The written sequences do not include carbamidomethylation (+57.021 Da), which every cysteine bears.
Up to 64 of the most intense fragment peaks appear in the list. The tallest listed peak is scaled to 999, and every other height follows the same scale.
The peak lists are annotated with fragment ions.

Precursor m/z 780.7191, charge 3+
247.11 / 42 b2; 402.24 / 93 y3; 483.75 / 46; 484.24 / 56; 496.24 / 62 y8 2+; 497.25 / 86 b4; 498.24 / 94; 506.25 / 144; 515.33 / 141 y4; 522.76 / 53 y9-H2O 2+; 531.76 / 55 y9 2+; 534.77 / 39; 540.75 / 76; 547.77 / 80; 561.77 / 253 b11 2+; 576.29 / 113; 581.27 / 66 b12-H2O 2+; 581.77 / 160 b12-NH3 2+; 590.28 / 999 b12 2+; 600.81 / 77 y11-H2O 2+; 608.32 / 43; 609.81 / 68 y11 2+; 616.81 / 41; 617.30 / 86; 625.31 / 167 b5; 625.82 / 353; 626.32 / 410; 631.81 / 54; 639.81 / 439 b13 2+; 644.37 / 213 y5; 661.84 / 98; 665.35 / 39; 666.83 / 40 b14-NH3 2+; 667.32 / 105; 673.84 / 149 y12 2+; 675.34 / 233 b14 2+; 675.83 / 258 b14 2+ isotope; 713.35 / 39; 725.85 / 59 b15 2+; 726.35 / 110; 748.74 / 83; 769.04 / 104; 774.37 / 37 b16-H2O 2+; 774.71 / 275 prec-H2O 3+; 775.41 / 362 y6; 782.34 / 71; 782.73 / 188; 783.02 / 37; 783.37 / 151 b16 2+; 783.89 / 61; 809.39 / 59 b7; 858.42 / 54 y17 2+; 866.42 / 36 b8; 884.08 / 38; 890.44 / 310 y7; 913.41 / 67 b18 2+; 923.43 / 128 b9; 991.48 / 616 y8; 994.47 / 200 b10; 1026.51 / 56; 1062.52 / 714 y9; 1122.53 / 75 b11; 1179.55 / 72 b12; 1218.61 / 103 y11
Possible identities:
1) VM(+15.99)IHQPSGGAQGVATDMEINLR (near certain, 99%)
Modified residues: oxidation on M2; Calculated mass: 2339.1362 Da; Intensity explained: 72%; Cleavages seen: 16 of 21; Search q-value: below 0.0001; Protein: ATP-dependent Clp protease proteolytic subunit (clpP, A0A444VTI9); Position in protein: 151-172; Stretches of unproven order: V1-M2, I3-H4, P6-S7, N20-R22

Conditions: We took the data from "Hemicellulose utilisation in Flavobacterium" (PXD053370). The sample analysed here came from Flavobacterium sp. F52. Cultures harvested at mid-late growth, lysed by boiling in LDS buffer, single SDS-PAGE gel band excised, reduced/alkylated, trypsin digested; nanoLC-ESI-MS/MS on Orbitrap Fusion, 60 min gradient, 25 cm column; MaxQuant LFQ. The sample: strain: DSM2064 (UW101); material: whole cells; medium: minimal A medium with xyloglucan. Proteolysis was carried out with trypsin. The instrument used was Orbitrap Fusion.